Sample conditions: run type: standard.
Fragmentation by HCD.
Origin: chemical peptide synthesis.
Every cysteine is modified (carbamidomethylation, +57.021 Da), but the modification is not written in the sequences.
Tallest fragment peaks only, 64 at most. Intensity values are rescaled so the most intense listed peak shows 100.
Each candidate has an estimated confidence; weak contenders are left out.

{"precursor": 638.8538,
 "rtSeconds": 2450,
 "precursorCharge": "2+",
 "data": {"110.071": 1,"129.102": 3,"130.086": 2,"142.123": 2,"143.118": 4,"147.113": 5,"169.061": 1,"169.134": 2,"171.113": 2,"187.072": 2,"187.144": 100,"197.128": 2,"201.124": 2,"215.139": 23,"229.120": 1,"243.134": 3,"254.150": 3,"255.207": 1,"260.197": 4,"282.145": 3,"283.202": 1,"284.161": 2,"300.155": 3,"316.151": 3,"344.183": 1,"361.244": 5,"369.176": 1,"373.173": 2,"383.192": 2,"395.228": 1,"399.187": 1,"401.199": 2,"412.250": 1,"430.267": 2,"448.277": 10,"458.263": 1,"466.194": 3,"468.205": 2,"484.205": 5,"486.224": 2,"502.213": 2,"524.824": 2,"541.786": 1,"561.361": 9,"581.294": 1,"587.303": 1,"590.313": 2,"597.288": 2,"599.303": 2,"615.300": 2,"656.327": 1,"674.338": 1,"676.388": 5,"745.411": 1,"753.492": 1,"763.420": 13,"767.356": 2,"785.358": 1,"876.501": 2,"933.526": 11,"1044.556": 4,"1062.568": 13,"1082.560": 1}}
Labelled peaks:
a2	187.14
b2	215.14
y10	1062.57
y7	763.42
y9	933.53
y4	448.28
y5	561.36
y3	361.24
y1	147.11
y6	676.39
y10-H2O	1044.56
int(GL-CO)	143.12
y2	260.20
int(LSD)	316.15
int(LE)	243.13
int(LEG-H2O)	282.15
y1-H2O	129.10
int(LEG)	300.16
int(EG)	187.07
y4-H2O	430.27
y1-NH3	130.09
y8	876.50
int(GL)	171.11
int(LS)	201.12
int(GLSD)	373.17
b2-H2O	197.13
b4-H2O	383.19
b4	401.20
y9-H2O++	458.26
b3	344.18
y7-H2O	745.41
int(EG-H2O)	169.06
int(DL)	229.12
Rank 1: TLEGLSDLSTIK (confidence 99%)
Modifications: none; Theoretical neutral mass: 1275.6922 Da; Intensity explained: 83%; Backbone bonds with an ion: 10 of 11; Precursor neutral mass: 1275.693 Da